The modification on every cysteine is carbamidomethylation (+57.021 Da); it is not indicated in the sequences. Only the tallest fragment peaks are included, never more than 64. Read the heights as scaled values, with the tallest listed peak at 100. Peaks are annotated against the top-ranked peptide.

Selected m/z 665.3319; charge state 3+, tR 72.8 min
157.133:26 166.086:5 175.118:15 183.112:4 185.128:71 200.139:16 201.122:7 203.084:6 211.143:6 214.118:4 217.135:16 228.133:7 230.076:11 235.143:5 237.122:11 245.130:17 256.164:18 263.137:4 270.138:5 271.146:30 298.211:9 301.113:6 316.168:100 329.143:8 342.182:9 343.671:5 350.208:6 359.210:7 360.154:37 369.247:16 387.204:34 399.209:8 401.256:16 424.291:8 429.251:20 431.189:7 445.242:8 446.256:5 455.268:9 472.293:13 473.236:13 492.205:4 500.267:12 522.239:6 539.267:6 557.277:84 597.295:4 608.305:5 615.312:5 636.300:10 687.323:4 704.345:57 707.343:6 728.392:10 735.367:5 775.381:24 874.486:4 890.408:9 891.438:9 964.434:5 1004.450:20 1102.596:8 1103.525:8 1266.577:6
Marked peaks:
* 175.118 = y1 +R
* 399.209 = y3 +AH[Oxidation]
* 557.277 = y5 +GT
* 704.345 = y6 +F
* 775.381 = y7 +A
* 890.408 = y8 +D
* 1004.450 = y9 +N
* 1103.525 = y10 +V
* 1266.577 = y11 +Y
* 185.128 = b2 +LA
* 256.164 = b3 +A
* 615.312 = b6 +PFD
* 728.392 = b7 +L
* 539.267 = y5-H2O
* 270.138 = y5-H2O++
* 687.323 = y6-NH3
* 343.671 = y6-H2O++
* 597.295 = b6-H2O
* 157.133 = a2
* 214.118 = internal-VN
* 230.076 = internal-ND
* 235.143 = internal-YV-CO
* 263.137 = internal-YV
* 301.113 = internal-NDA
* 329.143 = internal-VND
* 360.154 = internal-PFD
* 431.189 = internal-APFD
* 473.236 = internal-PFDL
* 492.205 = internal-YVND
* 636.300 = internal-PFDLY
* 735.367 = internal-PFDLYV
Ranking:
1. LAAPFDLYVNDAFGTAH[Oxidation]R [fair]
Observed mass: 1992.974 Da

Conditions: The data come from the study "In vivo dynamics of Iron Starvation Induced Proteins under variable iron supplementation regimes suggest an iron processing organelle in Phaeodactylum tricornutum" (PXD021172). The sample was sourced from Phaeodactylum tricornutum. Proteins were subjected to digestion with trypsin. Measured on Q Exactive Plus.